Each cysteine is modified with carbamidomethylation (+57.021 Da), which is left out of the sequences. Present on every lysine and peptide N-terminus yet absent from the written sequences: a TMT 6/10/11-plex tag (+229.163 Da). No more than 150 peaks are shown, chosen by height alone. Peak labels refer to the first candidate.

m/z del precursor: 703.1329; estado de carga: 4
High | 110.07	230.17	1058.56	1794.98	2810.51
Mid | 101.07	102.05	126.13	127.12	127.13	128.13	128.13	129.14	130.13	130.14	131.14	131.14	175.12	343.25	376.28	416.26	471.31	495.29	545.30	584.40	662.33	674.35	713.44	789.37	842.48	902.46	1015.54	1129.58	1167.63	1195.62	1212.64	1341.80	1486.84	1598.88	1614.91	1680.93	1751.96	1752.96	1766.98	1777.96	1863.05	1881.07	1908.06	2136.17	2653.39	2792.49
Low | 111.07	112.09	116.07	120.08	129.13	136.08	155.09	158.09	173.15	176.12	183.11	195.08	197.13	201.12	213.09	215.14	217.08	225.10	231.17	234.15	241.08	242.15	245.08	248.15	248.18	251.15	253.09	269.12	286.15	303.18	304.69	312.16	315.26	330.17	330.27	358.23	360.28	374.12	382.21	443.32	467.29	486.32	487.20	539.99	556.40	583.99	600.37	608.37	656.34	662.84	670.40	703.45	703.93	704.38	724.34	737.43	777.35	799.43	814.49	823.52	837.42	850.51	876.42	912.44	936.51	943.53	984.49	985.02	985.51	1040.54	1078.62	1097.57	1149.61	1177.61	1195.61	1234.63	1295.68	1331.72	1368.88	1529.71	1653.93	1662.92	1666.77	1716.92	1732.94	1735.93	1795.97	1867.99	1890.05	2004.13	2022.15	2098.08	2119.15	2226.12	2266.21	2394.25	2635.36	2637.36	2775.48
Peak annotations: y1 +R 175.12; y2 +Q 303.18; y3 +L 416.26; y4 +E 545.30; y5 +E 674.35; y6 +D 789.37; y7 +L 902.46; y8 +L 1015.54; y9 +N 1129.58; y10 +K 1486.84; y11 +Q 1614.91; y12 +H 1751.96; y16 2226.12; b1 +L 343.25; b2 +Q 471.31; b3 +L 584.40; b4 +E 713.44; b5 +E 842.48; b6 +T 943.53; b7 +D 1058.56; b8 +H 1195.62; b10 +QK 1680.93; b11 +N 1794.98; b12 +L 1908.06; b14 +LD 2136.17; b16 +EE 2394.25; y1-NH3 158.09; y2-NH3 286.15; y5-H2O 656.34; b7-H2O 1040.54; b8-H2O 1177.61; b10-H2O 1662.92; b11-NH3 1777.96; b12-H2O 1890.05; b13-NH3 2004.13; b14-NH3 2119.15; a1 315.26; a2 443.32; a3 556.40; a5 814.49; a8 1167.63; a11 1766.98; int. TD 217.08; int. DH-CO 225.10; int. QL 242.15; int. DE 245.08; int. DH 253.09; int. DEE 374.12; int. QK 486.32; int. LDEE 487.20; int. QKN 600.37; int. HQKN 737.43; immonium Q 101.07; immonium E 102.05; immonium H 110.07; immonium R-NH3 112.09; whole tag 230.17; tag reporter 126.13; tag reporter 127.12; tag reporter 127.13; tag reporter 128.13; tag reporter 128.13; tag reporter 129.13; tag reporter 129.14; tag reporter 130.13; tag reporter 130.14; tag reporter 131.14; tag reporter 131.14; immonium H isotope 111.07; y1 isotope 176.12; whole tag isotope 231.17; y12 isotope 1752.96; b11 isotope 1795.97
Candidate sequences:
- LQLEETDHQKNLLDEELQR [99%]
Elemental formula: C115[13C]8H203N31[15N]2O41; Calculated monoisotopic mass: 2808.5023 Da; Bonds covered: 18 of 18; Organism: Homo sapiens; Neutral mass: 2808.502 Da

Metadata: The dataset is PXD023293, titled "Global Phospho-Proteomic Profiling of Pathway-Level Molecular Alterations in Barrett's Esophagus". Organism: Homo sapiens. Conditions of this sample: material: esophageal biopsy; multiplexed: Barrett's esophagus, paired adjacent normal and non-Barrett's control biopsies. Protease: trypsin. Run on Q Exactive HF-X. Processing: isotope clusters collapsed and converted to charge 1; other peaks left as measured.